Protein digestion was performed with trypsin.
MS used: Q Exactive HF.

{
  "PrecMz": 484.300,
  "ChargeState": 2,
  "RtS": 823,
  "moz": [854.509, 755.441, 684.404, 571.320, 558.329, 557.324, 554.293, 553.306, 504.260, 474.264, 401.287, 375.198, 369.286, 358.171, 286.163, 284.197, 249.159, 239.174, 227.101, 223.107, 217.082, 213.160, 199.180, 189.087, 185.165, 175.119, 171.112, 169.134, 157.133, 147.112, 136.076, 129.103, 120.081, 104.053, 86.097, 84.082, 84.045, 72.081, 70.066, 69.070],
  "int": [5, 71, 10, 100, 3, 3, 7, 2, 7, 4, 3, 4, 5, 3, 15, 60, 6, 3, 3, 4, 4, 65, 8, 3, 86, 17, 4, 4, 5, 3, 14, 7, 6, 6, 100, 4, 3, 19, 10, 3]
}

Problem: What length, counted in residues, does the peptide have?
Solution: Length: 9 residues.

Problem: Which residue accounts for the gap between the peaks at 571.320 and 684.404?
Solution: With a residue mass of 113.084, leucine or isoleucine (L/I) matches the gap of 113.084.

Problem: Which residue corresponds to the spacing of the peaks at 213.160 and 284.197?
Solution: A difference of 71.037 is observed; it matches alanine (A), residue mass 71.037.

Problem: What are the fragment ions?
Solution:
m/z 175.119: y1
m/z 375.198: y3
m/z 474.264: y4
m/z 571.320: y5
m/z 286.163: y5^2
m/z 684.404: y6
m/z 755.441: y7
m/z 854.509: y8
m/z 213.160: b2
m/z 284.197: b3
m/z 358.171: y3-NH3
m/z 553.306: y5-H2O
m/z 554.293: y5-NH3
m/z 185.165: a2
m/z 171.112: internal-VA
m/z 70.066: imm. P
m/z 72.081: imm. V
m/z 84.045: imm. E-H2O
m/z 86.097: imm. L/I

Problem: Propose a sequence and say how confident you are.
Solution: IVAIPVAER, 99%

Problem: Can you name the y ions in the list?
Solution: y1, y3, y4, y5, y6, y7 and y8.

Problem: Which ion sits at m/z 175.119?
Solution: m/z 175.119, ion y1, the last residue (R), charge 1+.